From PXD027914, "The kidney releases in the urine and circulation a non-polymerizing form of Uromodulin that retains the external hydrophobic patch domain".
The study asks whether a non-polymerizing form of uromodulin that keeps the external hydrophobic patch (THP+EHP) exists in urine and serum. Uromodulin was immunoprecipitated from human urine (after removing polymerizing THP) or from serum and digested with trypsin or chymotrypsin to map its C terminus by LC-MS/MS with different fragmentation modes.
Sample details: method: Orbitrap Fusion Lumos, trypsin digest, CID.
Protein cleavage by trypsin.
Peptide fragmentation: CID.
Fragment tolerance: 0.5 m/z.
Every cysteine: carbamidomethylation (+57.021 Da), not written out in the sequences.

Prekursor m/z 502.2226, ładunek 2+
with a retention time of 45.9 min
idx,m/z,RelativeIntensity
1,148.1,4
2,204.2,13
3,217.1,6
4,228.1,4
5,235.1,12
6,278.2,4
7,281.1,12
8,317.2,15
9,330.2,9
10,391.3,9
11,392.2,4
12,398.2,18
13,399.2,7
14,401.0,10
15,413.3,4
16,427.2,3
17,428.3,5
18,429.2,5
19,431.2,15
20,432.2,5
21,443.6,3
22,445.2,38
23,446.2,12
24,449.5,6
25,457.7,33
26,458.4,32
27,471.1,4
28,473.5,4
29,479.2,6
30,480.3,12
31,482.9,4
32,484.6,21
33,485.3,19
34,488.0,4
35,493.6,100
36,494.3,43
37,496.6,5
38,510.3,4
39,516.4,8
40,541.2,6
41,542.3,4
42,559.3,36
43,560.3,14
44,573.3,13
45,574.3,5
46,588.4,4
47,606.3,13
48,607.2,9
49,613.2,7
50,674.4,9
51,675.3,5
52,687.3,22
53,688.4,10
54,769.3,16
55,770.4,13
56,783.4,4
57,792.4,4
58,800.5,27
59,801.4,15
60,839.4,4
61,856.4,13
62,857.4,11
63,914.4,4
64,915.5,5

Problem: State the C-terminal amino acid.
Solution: Glutamate (E).

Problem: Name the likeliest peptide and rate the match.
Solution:
1) NYISQYSE (95%)

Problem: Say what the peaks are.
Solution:
- y1+, 148.1
- y2-H2O+, 217.1
- y2+, 235.1
- b2+, 278.2
- b3+, 391.3
- y3+, 398.2
- parent-H2O++, 493.6
- b5-H2O+, 588.4
- b5+, 606.3
- y5+, 613.2
- b6+, 769.3
- b7-NH3+, 839.4
- b7+, 856.4